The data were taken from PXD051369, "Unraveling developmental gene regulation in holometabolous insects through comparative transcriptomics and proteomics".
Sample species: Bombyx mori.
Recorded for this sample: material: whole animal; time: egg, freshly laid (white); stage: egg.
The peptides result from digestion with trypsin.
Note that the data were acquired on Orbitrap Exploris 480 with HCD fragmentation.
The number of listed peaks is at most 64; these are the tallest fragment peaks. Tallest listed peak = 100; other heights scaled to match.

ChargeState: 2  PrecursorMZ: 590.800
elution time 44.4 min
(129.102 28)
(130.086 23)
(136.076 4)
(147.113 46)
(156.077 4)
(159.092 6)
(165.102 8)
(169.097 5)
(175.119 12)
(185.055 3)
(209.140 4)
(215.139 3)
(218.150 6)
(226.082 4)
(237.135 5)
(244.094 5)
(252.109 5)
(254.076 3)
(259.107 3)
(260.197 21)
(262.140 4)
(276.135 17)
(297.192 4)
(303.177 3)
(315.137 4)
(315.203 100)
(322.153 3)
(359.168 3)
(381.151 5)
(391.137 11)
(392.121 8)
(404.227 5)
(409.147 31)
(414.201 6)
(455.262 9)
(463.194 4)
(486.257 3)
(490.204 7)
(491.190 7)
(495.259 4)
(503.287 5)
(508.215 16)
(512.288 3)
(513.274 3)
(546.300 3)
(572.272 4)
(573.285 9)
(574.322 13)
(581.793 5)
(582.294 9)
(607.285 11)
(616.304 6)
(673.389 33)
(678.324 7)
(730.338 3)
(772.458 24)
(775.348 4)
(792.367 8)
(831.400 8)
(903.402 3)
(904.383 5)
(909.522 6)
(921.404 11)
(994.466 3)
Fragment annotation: y(1) 147.11 | y(2) 260.20 | y(4) 503.29 | y(5) 574.32 | y(6) 673.39 | y(7) 772.46 | y(8) 909.52 | y(8)++ 455.26 | y(9)++ 512.29 | b(3) 409.15 | b(4) 508.22 | b(5) 607.29 | b(6) 678.32 | b(7) 792.37 | b(8) 921.40 | y(1)-H2O 129.10 | y(1)-NH3 130.09 | y(4)-NH3 486.26 | b(2)-H2O 254.08 | b(3)-H2O 391.14 | b(3)-NH3 392.12 | b(4)-H2O 490.20 | b(4)-NH3 491.19 | b(7)-NH3 775.35 | b(8)-H2O 903.40 | b(8)-NH3 904.38 | a(2) 244.09 | a(3) 381.15 | p-H2O++ 581.79 | p-NH3++ 582.29 | HV-CO internal 209.14 | HV internal 237.14 | NH internal 252.11 | VANE internal 414.20
Best hit: [Acetyl]-DNHVVANELK, 0.80; other, 0.20